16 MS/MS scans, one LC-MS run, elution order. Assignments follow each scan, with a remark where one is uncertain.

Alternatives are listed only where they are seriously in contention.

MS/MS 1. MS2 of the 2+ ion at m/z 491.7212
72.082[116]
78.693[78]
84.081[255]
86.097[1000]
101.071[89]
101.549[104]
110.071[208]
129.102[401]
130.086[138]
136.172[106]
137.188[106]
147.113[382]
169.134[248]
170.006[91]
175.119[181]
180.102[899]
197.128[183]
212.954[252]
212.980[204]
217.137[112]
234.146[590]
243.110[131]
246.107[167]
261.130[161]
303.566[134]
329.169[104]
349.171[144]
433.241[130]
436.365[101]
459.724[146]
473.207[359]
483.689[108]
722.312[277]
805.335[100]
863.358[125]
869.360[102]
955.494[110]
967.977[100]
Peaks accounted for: imm. K-NH3 (84.081), imm. L/I (86.097), imm. Q (101.071), y1-H2O (129.102), y1-NH3 (130.086), y1 (147.113), b2-CH4SO (197.128), y2 (234.146), b2 (261.130), y3 (349.171), precursor-CH4SO 2+ (459.724), y6 (722.312), y7 (869.360)
Call: LM[+15.9949]NQMN[+0.9840]SK
Probability correct: 0.95
Not ruled out: none
Chemical formula: C38H67N11O15S2 | Calculated monoisotopic mass: 981.4260 Da | Bonds covered: 5 of 7

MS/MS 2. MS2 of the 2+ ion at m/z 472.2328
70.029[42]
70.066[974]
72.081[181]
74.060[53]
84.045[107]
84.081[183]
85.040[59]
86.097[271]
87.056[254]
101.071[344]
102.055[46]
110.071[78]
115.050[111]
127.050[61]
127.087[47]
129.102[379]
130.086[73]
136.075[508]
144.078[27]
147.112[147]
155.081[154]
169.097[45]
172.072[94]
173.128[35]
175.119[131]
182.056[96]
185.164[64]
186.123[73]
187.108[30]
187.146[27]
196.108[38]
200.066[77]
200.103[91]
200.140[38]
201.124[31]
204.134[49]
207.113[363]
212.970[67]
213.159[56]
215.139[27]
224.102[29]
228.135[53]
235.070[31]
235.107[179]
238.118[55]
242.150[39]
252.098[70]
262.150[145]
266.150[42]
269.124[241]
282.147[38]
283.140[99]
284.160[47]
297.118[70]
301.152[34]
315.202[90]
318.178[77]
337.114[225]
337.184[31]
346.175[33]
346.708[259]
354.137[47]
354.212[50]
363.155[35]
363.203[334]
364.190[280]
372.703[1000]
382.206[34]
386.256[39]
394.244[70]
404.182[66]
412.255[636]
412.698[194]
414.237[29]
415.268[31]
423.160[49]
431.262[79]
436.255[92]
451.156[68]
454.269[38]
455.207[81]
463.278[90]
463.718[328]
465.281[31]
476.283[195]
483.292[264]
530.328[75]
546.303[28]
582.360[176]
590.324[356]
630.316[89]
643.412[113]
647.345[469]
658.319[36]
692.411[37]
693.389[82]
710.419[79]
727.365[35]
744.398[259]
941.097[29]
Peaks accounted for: imm. P (70.066), imm. T (74.060), imm. L/I (86.097), imm. N (87.056), int. PG-CO (127.087), int. PG (155.081), a2 (172.072), y1 (175.119), b2-H2O (182.056), int. IT-CO (187.146), b2 (200.066), int. NI-CO (200.140), int. IT (215.139), int. NI (228.135), y2 (262.150), a3 (269.124), b3 (297.118), b4-NH3 (337.114), y3-NH3 (346.175), b4 (354.137), y7-NH3 2+ (364.190), y7 2+ (372.703), int. PGNI (382.206), b5-NH3 (451.156), precursor-NH3 2+ (463.718), y4 (476.283), y5 (590.324), y6-NH3 (630.316), y6 (647.345), y7-NH3 (727.365), y7 (744.398)
Call: [+27.9949]-GNPGNITSR
Probability correct: 0.85
Not ruled out: none
Chemical formula: C37H62N14O15 | Calculated monoisotopic mass: 942.4519 Da | Bonds covered: 6 of 8

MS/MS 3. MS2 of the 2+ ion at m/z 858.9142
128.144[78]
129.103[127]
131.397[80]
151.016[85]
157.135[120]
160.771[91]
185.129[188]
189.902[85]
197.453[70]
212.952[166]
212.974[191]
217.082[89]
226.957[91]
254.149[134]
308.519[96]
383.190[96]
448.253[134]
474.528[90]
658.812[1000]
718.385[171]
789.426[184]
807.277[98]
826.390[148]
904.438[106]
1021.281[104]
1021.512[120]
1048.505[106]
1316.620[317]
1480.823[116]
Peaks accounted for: a2 (157.135), b2 (185.129), int. SE (217.082), b3-H2O (254.149), b4-H2O (383.190), y4 (448.253), y15 2+ (658.812), y8 (718.385), y9 (789.426), y10 (904.438), y12 (1048.505), y15 (1316.620)
Call: ALSEPGNGSDAGAAATTAR
Probability correct: 0.90
Not ruled out: none
Chemical formula: C68H113N23O29 | Calculated monoisotopic mass: 1715.8075 Da | Bonds covered: 7 of 18 | Specificity: one end was not made by the enzyme

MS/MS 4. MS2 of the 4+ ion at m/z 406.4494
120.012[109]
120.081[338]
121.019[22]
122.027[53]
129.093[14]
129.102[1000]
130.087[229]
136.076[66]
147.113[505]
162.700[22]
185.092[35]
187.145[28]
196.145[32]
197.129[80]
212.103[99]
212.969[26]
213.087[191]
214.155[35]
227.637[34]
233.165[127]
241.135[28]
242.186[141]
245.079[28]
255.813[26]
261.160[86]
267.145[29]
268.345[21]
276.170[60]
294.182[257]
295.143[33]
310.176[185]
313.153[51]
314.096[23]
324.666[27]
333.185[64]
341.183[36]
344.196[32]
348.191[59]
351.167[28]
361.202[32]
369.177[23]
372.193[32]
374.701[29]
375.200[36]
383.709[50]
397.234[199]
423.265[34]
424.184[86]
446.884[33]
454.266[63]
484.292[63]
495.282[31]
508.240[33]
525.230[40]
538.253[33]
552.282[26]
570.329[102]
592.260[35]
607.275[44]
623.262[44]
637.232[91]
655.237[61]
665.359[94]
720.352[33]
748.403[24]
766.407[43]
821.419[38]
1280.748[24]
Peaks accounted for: none made
Call: no confident match

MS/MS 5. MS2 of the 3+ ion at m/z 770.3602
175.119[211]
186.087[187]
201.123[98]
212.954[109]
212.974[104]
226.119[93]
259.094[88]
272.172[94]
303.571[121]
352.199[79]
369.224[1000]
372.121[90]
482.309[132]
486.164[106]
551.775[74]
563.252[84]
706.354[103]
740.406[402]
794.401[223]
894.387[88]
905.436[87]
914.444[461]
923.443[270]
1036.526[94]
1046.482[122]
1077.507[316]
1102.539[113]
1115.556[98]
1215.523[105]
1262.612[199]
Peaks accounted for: y1 (175.119), int. GQ (186.087), y2 (272.172), y3-NH3 (352.199), y3 (369.224), y4 (482.309), y7 (740.406), y8 (914.444), b10 (1046.482), y9 (1077.507)
Call: N[+0.9840]GGYENSPLLGQYC[+71.0371]GSNLPPR picked at isotope +1
Probability correct: 0.75
Not ruled out: NGGYEN[+0.9840]SPLLGQYC[+71.0371]GSNLPPR picked at isotope +1 (0.15)

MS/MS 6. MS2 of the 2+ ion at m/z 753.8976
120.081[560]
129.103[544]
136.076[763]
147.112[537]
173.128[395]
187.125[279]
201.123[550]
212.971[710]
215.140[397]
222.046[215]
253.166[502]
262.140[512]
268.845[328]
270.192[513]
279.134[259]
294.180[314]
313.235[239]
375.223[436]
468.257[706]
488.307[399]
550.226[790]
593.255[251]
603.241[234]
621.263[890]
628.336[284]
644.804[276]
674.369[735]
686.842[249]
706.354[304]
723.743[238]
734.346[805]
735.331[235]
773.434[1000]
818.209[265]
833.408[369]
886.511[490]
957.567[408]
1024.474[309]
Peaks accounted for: y1-H2O (129.103), y1 (147.112), b2-NH3 (253.166), y2 (262.140), b2 (270.192), y3 (375.223), y4 (488.307), b4 (550.226), b5 (621.263), y6 (674.369), a6 (706.354), b6 (734.346), y7 (773.434), b7 (833.408), y8 (886.511), y9 (957.567)
Call: LRC[+47.9847]EAIVADILDK
Probability correct: 0.90
Not ruled out: none
Chemical formula: C63H111N17O23S | Calculated monoisotopic mass: 1505.7759 Da | Bonds covered: 9 of 12

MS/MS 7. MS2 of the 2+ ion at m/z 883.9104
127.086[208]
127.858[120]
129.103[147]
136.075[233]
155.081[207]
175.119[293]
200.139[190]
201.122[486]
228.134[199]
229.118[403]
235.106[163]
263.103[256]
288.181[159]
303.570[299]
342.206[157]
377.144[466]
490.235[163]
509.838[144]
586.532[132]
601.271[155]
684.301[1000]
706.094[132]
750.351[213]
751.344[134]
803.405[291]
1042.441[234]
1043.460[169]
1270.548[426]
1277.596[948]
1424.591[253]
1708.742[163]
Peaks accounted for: int. GP-CO (127.086), imm. Y (136.075), int. GP (155.081), y1 (175.119), a2 (201.122), b2 (229.118), b3 (342.206), y11 2+ (684.301), y6 (750.351), y8 (1042.441), y10 (1270.548), y12 (1424.591)
Call: DILGPPMYEMEVSER picked at isotope +1
Probability correct: 0.99
Not ruled out: none
Chemical formula: C76H120N18O26S2 | Calculated monoisotopic mass: 1764.8063 Da | Bonds covered: 7 of 14

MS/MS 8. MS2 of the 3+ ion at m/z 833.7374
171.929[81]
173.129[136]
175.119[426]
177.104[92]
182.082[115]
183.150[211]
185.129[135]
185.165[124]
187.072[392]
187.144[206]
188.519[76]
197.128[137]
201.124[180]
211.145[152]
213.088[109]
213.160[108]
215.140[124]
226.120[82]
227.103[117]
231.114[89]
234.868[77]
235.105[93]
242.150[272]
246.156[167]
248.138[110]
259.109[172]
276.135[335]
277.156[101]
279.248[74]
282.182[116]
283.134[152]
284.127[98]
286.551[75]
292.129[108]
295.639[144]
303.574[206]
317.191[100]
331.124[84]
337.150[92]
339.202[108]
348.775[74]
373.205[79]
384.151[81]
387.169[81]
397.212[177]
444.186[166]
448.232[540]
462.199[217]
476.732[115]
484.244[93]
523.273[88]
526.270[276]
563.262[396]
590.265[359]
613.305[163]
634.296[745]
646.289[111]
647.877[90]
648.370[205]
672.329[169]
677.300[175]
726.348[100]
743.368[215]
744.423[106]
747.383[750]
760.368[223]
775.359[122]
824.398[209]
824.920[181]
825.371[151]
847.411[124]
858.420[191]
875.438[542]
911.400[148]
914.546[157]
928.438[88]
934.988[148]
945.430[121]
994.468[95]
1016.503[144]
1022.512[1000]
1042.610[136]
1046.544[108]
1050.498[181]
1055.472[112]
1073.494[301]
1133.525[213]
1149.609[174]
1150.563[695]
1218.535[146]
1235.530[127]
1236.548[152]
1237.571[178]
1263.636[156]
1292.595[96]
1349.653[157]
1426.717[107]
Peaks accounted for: y1 (175.119), int. PL-CO (183.150), int. LA (185.129), int. GE (187.072), int. PL (211.145), int. EP (227.103), int. LQ (242.150), y2 (246.156), a2 (248.138), b2-NH3 (259.109), b2 (276.135), int. YL (277.156), int. PLA (282.182), int. QY (292.129), y3 (317.191), int. N[+0.9840]SQ (331.124), b4-H2O (444.186), y4 (448.232), b4 (462.199), y5 (563.262), y6 (634.296), b6 (672.329), b7-NH3 (726.348), b7 (743.368), y7 (747.383), y8-NH3 (858.420), y8 (875.438), b9 (945.430), y9 (1022.512), b10-H2O (1055.472), b10 (1073.494), y10-NH3 (1133.525), y10 (1150.563), b11-H2O (1218.535), b11 (1236.548), y11 (1263.636), b12 (1349.653), y12 (1426.717)
Call: QFGEPLAN[+0.9840]SQYLQFQLADMAAR
Probability correct: 0.90
Not ruled out: QFGEPLANSQ[+0.9840]YLQFQLADMAAR (0.05)
Too few site-determining ions to place the modification firmly.
Chemical formula: C111H167N29O35S | Calculated monoisotopic mass: 2498.1900 Da | Bonds covered: 17 of 21

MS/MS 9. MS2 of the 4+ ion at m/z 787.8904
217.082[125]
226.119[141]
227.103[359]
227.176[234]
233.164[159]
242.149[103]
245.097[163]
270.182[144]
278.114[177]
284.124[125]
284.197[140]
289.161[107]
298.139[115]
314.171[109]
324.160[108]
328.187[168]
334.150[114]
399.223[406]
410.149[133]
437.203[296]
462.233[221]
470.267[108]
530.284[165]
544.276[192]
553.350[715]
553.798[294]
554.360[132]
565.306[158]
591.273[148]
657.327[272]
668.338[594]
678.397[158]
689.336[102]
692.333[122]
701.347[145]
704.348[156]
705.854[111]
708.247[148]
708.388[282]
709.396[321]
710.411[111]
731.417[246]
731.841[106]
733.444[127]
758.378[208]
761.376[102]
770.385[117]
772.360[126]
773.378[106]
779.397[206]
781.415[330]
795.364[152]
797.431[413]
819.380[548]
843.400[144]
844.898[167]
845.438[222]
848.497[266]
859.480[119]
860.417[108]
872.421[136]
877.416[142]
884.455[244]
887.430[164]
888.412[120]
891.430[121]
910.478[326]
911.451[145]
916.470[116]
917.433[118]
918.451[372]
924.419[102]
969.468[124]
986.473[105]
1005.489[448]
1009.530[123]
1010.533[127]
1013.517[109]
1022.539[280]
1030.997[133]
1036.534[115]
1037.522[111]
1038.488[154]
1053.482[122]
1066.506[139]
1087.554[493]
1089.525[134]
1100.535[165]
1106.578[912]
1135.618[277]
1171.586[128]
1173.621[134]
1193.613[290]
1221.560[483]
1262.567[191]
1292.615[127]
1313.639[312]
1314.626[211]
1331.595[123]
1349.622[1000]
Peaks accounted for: b3 (270.182), b4 (399.223), y10 2+ (553.798), y6 (668.338), y7 (781.415), y8 (910.478), y9 (1009.530), y9 isotope (1010.533), b10 (1089.525), y10 (1106.578), y11 (1193.613)
Call: VVAELQAGM[+15.9949]C[+71.0371]FINNYNVSPVELPFGGYK picked at isotope +2
Probability correct: 0.80
Not ruled out: none

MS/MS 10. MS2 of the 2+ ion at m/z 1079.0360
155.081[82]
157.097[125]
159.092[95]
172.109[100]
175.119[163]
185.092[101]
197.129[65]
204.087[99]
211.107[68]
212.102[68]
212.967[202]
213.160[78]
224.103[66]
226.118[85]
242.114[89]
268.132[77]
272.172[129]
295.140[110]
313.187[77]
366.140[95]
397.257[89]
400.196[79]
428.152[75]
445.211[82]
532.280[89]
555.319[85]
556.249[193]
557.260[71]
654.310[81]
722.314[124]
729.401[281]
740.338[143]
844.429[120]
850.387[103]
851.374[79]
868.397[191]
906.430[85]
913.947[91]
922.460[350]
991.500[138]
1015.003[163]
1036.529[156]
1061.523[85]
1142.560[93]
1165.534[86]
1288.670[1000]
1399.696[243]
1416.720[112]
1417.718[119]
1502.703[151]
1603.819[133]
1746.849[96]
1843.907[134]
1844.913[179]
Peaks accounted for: int. GP (155.081), int. PS-CO (157.097), imm. W (159.092), int. PS (185.092), int. GPS-H2O (224.103), b3 (226.118), int. GPS (242.114), b4-H2O (295.140), y3 (397.257), int. PGSWQ (556.249), b8-H2O (722.314), y7 (729.401), b8 (740.338), y8 (844.429), b9-H2O (850.387), b9-NH3 (851.374), b9 (868.397), y17-NH3 2+ (913.947), y17 2+ (922.460), y9 (991.500), y12 (1288.670), y13-NH3 (1399.696), y13 (1416.720), y13 isotope (1417.718), y16 (1746.849), y17 (1843.907), y17 isotope (1844.913)
Call: AGPSPGSWQPLSFDGGAFHLK picked at isotope +1
Probability correct: 0.90
Not ruled out: none
Chemical formula: C100H142N26O28 | Calculated monoisotopic mass: 2155.0487 Da | Bonds covered: 9 of 20

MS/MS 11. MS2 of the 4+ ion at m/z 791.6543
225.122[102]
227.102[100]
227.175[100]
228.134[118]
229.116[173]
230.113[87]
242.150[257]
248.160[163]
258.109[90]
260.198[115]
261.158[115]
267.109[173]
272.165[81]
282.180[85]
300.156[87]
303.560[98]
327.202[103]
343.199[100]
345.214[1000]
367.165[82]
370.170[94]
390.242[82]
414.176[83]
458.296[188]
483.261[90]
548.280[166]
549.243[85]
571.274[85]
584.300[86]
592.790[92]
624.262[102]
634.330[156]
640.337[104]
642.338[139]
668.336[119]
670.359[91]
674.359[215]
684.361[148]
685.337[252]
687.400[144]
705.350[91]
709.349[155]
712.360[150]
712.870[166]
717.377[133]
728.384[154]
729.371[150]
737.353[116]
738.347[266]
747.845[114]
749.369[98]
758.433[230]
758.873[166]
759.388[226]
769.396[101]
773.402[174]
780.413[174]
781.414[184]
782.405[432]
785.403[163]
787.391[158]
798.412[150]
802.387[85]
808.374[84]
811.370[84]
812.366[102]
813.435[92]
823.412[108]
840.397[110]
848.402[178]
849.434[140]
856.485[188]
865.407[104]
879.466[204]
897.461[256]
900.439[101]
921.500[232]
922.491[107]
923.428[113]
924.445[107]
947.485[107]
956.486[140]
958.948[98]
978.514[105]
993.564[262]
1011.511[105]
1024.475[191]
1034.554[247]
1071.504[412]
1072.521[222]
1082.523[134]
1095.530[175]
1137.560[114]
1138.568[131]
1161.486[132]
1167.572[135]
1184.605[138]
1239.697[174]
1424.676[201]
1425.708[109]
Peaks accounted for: int. GLA (242.150), y2 (248.160), y3-H2O (327.202), int. QTI (343.199), y3 (345.214), y4 (458.296), y9 2+ (548.280), y6 (687.400), b7 (728.384), y7 (758.433), y13 2+ (769.396), b8-NH3 (840.397), y8 (921.500), b9 (956.486), b10 (1071.504), y9 (1095.530), b11-NH3 (1167.572), b11 (1184.605), y12 (1424.676)
Call: LAINQGMEVDLVTGLAIEEAC[+71.0371]YAQTIPTK picked at isotope +1
Probability correct: 0.90
Not ruled out: none
Chemical formula: C138H228N34O46S2 | Calculated monoisotopic mass: 3161.5988 Da | Bonds covered: 13 of 28

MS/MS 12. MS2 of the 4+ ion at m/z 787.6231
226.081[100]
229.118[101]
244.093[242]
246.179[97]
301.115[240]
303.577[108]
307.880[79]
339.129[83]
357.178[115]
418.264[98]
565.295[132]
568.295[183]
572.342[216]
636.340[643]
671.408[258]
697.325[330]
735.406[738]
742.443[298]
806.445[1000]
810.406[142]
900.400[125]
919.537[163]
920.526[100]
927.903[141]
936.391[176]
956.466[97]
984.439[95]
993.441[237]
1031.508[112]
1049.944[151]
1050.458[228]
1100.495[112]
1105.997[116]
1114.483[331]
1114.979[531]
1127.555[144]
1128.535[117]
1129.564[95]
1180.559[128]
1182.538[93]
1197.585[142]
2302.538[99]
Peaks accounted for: int. QD (244.093), y2 (246.179), b3 (301.115), int. INE (357.178), y4 (418.264), y5 (565.295), y6-CH4SO (572.342), y6 (636.340), y7-CH4SO (671.408), y7 (735.406), y8-CH4SO (742.443), y8 (806.445), y9 (919.537), b16-H2O 2+ (927.903), b17-H2O 2+ (984.439), b17 2+ (993.441), b18 2+ (1050.458), b19 2+ (1114.979)
Call: GQDMETEAHQN[+0.9840]KLEEMINELAVAM[+15.9949]TAVK
Probability correct: 0.40
Not ruled out: GQDMETEAHQNKLEEMIN[+0.9840]ELAVAM[+15.9949]TAVK (0.20); GQDMETEAHQ[+0.9840]NKLEEMINELAVAM[+15.9949]TAVK (0.15); GQDMETEAHQNKLEEMINELAVAM[+15.9949]TAVK picked at isotope +1 (0.05)

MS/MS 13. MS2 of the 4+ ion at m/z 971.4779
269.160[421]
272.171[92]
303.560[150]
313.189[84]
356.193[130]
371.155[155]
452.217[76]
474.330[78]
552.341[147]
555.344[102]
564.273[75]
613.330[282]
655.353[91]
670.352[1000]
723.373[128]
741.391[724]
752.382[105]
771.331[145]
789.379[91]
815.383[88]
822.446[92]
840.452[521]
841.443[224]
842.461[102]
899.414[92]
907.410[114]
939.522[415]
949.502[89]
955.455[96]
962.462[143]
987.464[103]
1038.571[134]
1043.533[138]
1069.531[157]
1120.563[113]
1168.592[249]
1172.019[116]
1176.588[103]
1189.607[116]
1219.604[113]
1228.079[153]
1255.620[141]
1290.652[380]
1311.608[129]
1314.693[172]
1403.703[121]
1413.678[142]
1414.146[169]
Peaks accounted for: y2 (269.160), y3 (356.193), y6 (613.330), y7 (670.352), y8-H2O (723.373), y8 (741.391), y9-H2O (822.446), y9 (840.452), b8 (899.414), y10 (939.522), b10 (1069.531), b11 (1168.592), b22 2+ (1228.079), b12 (1255.620)
Call: IGKPEEC[+71.0371]AGIVSFLC[+71.0371]SEDASYITGETVVVAGGSLSHL picked at isotope +2
Probability correct: 0.90
Not ruled out: none
Chemical formula: C169H270N42O58S2 | Calculated monoisotopic mass: 3879.8911 Da | Bonds covered: 12 of 36

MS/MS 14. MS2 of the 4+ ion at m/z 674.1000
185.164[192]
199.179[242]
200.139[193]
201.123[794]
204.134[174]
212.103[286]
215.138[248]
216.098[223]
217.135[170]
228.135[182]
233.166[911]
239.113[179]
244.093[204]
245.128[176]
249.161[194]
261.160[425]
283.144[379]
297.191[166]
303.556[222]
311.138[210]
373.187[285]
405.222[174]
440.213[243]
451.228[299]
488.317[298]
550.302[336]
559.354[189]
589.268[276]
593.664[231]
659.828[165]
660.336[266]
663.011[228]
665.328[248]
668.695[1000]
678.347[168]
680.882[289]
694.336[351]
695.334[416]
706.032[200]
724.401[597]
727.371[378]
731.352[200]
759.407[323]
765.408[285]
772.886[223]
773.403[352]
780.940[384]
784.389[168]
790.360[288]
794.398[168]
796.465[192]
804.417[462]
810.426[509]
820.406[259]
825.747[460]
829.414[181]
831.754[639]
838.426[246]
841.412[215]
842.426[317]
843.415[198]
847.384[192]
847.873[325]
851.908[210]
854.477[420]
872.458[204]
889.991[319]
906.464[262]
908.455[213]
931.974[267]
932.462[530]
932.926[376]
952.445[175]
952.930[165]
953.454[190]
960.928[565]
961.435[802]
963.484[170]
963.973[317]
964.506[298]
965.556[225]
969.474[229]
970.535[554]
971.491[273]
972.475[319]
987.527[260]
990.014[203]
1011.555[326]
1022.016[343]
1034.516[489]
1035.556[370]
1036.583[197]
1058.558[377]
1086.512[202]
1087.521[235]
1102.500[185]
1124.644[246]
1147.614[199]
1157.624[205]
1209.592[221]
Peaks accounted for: b2 (201.123), y4 (488.317), y5 (559.354), y18 3+ (727.371), y7-H2O (759.407), y21 3+ (831.754), y14-NH3 2+ (843.415), y14 2+ (851.908), y8 (906.464), y15 2+ (908.455), y16-H2O 2+ (963.484), y16-NH3 2+ (963.973), y16 2+ (972.475), y17-CH4SO 2+ (990.014), y17 2+ (1022.016), y9 (1034.516), y10 (1147.614)
Call: TVELAHVQLAW[+31.9898]EHIQEM[+15.9949]AATVLR
Probability correct: 0.85
Not ruled out: none
Chemical formula: C118H189N33O37S | Calculated monoisotopic mass: 2692.3643 Da | Bonds covered: 11 of 22

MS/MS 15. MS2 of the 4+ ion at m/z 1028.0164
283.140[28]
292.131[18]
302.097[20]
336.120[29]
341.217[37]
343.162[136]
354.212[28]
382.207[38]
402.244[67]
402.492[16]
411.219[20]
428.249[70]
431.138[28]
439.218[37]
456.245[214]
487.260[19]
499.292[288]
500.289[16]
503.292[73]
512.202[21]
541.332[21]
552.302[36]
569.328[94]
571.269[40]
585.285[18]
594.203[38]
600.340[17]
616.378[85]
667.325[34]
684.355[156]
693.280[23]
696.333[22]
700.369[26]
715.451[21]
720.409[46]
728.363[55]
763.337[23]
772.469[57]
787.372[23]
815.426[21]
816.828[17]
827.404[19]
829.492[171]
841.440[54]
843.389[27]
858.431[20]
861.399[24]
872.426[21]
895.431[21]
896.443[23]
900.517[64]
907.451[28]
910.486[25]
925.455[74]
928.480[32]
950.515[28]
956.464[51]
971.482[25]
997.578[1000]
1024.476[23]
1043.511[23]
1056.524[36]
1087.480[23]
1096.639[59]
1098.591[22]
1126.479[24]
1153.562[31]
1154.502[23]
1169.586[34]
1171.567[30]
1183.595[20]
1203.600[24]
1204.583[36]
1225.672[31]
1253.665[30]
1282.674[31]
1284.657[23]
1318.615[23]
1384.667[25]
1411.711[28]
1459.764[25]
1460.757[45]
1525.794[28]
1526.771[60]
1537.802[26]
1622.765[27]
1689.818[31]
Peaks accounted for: int. PAGG (283.140), int. YQ (292.131), int. GDE (302.097), int. YGD (336.120), int. NLI (341.217), b3 (343.162), int. PAGGV (382.207), y4 (402.244), a4 (428.249), int. GDEE (431.138), b4-NH3 (439.218), b4 (456.245), y11 2+ (499.292), y5 (503.292), a5 (541.332), b5-NH3 (552.302), b5 (569.328), int. PFLEL (600.340), y6 (616.378), b6-NH3 (667.325), b6 (684.355), y7 (715.451), y8 (772.469), y9 (829.492), y10 (900.517), b9-H2O (907.451), b9 (925.455), y11 (997.578), y12 (1096.639), b11 (1169.586), y13 (1225.672), b12 (1282.674), b13 (1411.711), y16 (1526.771), y17 (1689.818)
Call: IDNLIDPGSPFLELSQFAGYQLYGDEEVPAGGVITGIGR picked at isotope +1
Probability correct: 0.80
Not ruled out: IDNLIDPGSPFLELSQ[+0.9840]FAGYQLYGDEEVPAGGVITGIGR (0.10); IDNLIDPGSPFLELSQFAGYQ[+0.9840]LYGDEEVPAGGVITGIGR (0.10)
A deamidated peptide is hard to tell from a heavier isotope of the unmodified one.

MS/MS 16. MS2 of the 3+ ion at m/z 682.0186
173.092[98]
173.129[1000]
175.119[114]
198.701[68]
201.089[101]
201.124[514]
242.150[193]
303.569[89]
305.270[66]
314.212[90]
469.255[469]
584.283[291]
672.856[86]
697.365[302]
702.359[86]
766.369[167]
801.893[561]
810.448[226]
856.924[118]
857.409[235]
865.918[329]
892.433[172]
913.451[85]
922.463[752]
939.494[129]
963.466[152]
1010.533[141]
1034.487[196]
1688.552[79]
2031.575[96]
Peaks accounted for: a2 (173.129), y1 (175.119), b2 (201.124), int. IQ (242.150), b3 (314.212), y3 (469.255), y4 (584.283), y5 (697.365), y13 2+ (766.369), y14 2+ (801.893), y6 (810.448), y15-H2O 2+ (856.924), y15-NH3 2+ (857.409), y15 2+ (865.918), b8 (892.433), y16-H2O 2+ (913.451), y16 2+ (922.463), y7 (939.494), b9 (963.466), y8 (1010.533)
Call: TVIQAEIDAAAELIDFFR + a sodium ion in place of a proton (+21.982 Da) (site open)
Probability correct: 0.90
Not ruled out: none

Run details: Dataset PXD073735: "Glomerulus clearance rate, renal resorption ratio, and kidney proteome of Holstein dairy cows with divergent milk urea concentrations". The biological source of the sample is Bos taurus. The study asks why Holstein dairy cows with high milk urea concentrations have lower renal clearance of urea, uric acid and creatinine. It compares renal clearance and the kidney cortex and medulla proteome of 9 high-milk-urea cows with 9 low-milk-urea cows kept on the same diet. Recorded for this sample: strain: German Holstein; material: kidney cortex and medulla; medium: total mixed ration, 15% crude protein. The protease used was trypsin. MS used: Q Exactive HF.